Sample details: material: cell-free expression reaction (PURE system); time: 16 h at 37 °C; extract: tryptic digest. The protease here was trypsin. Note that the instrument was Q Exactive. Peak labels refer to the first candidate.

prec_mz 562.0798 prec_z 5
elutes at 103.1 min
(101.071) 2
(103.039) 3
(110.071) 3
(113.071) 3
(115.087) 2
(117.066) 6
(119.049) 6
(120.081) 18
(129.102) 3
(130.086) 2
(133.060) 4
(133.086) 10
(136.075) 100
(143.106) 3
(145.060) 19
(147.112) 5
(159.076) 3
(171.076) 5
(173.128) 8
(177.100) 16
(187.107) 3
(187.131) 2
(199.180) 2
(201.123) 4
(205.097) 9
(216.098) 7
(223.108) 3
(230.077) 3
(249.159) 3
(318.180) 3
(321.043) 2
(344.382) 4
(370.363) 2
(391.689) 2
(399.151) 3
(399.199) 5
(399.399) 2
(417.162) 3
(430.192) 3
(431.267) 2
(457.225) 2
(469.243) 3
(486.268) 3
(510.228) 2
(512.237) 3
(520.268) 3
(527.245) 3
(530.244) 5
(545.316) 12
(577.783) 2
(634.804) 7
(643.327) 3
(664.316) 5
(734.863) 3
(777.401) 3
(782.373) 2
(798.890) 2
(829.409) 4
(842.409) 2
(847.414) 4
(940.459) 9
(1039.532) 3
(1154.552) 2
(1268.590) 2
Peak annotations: 147.112 (y1 +K) | 399.199 (y3 +HD) | 664.316 (y5 +HQ) | 777.401 (y6 +L) | 940.459 (y7 +Y) | 1039.532 (y8 +V) | 520.268 (y8++) | 1154.552 (y9 +D) | 577.783 (y9++) | 1268.590 (y10 +N) | 634.804 (y10++) | 734.863 (y12++ +SL) | 798.890 (y14++ +GA) | 842.409 (y15++ +S) | 205.097 (b2 +GF) | 318.180 (b3 +I) | 431.267 (b4 +I) | 847.414 (b8) | 129.102 (y1-H2O) | 130.086 (y1-NH3) | 510.228 (y4-NH3) | 829.409 (b8-H2O) | 177.100 (a2) | 117.066 (internal SG-CO) | 145.060 (internal SG) | 159.076 (internal AS) | 173.128 (internal SL-CO) | 187.107 (internal SV) | 201.123 (internal SL) | 216.098 (internal SGA) | 230.077 (internal ND) | 417.162 (internal DDSV) | 430.192 (internal SLND) | 101.071 (immonium Q) | 110.071 (immonium H) | 120.081 (immonium F) | 136.075 (immonium Y)
Ranked matches:
* GFIIDDSVLYSGASLNDVYLHQHDK (almost certain)
Formula: C126H188N32O41 | Monoisotopic mass: 2805.3610 Da | Error: +0.6 ppm | Intensity explained: 75% | Cleavages seen: 15 of 24 | Measured neutral mass: 2805.363 Da